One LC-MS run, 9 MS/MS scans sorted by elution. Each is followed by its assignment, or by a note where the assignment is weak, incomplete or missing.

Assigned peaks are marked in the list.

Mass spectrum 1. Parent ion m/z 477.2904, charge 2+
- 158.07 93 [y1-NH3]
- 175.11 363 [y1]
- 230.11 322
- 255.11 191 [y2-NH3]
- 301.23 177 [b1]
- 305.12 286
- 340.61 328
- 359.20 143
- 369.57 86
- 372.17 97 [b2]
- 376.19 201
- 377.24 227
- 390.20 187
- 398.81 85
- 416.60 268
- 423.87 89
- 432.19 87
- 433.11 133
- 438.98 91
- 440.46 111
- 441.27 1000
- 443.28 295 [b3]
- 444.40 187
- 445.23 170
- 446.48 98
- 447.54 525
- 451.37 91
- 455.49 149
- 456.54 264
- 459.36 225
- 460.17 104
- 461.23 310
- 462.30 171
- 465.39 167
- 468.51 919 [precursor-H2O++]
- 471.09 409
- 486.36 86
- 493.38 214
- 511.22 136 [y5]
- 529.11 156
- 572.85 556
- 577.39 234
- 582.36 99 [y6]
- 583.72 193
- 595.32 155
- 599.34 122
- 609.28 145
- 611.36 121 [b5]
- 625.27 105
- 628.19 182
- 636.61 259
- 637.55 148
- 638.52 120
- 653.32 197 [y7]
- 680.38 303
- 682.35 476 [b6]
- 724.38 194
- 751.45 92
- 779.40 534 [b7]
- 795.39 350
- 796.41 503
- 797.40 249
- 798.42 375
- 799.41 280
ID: [+229.1629]-AAAPAAPR
Confidence: likely
Alternative assignments: none in contention

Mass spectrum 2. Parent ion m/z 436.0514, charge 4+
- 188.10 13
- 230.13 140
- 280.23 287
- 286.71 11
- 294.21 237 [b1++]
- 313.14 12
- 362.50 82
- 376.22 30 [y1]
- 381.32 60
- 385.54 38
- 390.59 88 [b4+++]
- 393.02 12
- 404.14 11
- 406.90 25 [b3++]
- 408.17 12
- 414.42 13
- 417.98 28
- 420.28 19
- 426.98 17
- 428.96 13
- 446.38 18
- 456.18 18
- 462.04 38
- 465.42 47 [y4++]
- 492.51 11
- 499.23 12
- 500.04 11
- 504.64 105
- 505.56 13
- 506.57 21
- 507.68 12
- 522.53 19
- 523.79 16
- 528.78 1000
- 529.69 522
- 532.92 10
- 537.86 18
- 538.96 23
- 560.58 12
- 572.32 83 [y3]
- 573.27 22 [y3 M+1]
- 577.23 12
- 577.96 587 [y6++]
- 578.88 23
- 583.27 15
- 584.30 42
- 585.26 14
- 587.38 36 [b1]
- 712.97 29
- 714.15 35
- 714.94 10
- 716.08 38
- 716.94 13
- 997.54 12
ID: [+229.1629]-K[+229.1629]PQK[+229.1629]PVK[+229.1629]
Confidence: likely
Alternative assignments: none in contention

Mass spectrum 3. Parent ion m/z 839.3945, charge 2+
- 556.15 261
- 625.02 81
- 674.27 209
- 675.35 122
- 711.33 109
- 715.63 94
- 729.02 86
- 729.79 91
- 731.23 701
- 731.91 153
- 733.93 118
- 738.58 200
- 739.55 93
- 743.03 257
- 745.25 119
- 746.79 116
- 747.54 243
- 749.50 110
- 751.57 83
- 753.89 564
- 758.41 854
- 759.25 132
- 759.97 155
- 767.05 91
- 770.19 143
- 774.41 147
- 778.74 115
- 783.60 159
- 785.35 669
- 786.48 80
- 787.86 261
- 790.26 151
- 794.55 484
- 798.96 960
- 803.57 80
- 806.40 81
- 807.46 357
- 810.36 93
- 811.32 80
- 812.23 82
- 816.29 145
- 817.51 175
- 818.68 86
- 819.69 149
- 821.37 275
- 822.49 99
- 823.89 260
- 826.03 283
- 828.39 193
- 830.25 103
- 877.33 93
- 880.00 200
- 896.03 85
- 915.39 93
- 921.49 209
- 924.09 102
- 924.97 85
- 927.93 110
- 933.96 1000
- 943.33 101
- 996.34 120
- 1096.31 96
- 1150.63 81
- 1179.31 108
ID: none found

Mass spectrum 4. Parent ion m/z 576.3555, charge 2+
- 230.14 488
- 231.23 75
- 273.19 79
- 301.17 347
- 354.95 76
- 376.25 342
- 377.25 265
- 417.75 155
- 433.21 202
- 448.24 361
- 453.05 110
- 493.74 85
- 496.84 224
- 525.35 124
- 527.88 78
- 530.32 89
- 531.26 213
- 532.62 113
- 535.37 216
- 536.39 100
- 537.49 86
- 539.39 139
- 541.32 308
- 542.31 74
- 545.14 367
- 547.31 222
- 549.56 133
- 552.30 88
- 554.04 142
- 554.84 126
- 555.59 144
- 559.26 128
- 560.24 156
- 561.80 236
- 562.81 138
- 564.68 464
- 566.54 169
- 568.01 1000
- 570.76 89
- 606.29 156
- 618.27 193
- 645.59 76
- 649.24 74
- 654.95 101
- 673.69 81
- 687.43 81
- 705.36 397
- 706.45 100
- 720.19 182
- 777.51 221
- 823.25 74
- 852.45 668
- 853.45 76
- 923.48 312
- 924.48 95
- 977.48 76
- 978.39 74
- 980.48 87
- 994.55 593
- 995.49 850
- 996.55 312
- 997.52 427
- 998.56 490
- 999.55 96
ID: none found

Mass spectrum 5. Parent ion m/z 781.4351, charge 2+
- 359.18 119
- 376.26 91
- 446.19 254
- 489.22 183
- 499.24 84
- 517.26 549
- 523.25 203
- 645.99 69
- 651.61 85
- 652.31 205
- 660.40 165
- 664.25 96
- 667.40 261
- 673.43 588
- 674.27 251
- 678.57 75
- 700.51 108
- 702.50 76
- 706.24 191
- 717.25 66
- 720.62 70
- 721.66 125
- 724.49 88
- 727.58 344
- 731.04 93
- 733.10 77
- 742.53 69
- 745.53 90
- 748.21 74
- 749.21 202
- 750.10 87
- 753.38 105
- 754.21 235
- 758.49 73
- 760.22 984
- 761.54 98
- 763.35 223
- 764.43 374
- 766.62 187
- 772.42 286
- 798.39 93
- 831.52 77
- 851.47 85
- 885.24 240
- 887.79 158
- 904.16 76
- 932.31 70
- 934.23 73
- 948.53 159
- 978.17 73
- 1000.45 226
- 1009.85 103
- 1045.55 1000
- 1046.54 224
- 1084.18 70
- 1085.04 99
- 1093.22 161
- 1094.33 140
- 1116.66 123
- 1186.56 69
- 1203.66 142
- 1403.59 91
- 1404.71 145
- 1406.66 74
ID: unknown

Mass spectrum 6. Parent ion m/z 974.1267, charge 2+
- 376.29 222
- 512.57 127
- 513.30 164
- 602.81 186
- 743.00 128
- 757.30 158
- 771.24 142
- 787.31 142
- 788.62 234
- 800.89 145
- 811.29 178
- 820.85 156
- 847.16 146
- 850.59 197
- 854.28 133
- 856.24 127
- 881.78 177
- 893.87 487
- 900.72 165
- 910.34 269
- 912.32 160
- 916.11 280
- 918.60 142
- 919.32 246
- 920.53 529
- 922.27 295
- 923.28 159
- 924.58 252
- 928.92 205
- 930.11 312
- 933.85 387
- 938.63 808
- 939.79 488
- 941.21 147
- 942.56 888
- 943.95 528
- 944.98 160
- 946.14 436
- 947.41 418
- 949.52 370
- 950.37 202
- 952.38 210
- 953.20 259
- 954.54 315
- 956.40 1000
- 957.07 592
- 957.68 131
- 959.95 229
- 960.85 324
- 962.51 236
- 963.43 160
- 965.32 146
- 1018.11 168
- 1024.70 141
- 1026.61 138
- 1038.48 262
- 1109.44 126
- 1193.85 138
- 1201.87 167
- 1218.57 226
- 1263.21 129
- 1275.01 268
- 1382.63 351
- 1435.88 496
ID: not identified

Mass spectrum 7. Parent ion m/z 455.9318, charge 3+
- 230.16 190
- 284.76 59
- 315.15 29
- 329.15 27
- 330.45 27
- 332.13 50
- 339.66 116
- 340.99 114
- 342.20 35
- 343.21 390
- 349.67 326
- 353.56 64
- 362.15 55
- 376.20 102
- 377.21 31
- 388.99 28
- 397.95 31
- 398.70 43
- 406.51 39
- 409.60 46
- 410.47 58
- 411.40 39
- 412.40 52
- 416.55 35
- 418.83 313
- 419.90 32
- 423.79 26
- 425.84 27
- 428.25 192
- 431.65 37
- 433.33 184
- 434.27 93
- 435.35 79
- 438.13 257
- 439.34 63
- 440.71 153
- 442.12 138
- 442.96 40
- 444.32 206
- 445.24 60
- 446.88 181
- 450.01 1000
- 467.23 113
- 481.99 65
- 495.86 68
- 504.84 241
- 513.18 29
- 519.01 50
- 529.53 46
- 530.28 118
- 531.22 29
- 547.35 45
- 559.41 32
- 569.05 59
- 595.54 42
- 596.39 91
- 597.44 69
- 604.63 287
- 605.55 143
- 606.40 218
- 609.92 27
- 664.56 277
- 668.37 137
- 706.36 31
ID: unassigned

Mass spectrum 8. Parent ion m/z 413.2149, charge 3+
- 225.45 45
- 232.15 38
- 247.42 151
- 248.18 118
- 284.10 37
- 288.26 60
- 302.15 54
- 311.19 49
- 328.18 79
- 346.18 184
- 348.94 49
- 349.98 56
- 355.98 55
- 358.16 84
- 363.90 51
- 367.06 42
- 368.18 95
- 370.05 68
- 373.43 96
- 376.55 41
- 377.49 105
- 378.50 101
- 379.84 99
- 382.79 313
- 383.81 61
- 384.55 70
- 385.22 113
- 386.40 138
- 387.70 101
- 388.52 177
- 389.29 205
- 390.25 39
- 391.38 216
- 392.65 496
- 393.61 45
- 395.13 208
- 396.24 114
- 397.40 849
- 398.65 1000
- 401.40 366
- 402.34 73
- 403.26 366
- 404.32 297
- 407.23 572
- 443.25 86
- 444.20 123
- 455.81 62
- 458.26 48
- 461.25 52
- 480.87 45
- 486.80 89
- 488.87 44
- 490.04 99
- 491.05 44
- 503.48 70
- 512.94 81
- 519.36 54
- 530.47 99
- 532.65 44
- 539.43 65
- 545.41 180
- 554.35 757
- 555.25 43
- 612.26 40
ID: no reliable match

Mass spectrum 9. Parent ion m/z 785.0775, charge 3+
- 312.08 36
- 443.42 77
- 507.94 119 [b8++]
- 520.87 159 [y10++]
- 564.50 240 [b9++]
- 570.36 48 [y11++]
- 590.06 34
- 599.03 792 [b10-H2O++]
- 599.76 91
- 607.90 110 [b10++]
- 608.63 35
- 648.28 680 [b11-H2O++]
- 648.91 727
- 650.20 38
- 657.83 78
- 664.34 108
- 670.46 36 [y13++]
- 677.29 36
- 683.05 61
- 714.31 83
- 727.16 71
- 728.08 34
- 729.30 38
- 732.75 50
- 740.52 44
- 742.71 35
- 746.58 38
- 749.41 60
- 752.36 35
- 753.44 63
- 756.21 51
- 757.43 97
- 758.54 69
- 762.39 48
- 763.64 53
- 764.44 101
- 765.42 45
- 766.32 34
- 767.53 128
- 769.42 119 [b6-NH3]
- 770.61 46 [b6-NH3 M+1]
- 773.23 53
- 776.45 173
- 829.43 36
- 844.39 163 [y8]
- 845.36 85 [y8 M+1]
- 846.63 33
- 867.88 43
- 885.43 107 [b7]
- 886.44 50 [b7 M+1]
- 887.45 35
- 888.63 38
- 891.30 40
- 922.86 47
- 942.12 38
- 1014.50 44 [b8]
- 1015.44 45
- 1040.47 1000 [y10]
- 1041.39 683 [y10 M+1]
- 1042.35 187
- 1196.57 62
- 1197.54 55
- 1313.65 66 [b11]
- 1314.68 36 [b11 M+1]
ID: [+229.1629]-QSVANGVEISVPVPSDADSPR
Confidence: very likely
Alternative assignments: none in contention
Elemental formula: C97[13C]4H166N27[15N]O36; Explained intensity: 58%; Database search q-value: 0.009; From protein: AP-1 complex subunit mu-2 (Ap1m2, Q9WVP1)

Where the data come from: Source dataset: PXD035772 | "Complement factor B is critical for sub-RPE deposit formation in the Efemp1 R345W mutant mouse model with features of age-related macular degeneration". Organism: Mus musculus. Enzymatic digestion was performed using trypsin. Which instrument and fragmentation? Orbitrap Fusion Lumos and CID. Low-resolution MS/MS; allow 0.5 m/z on fragment masses.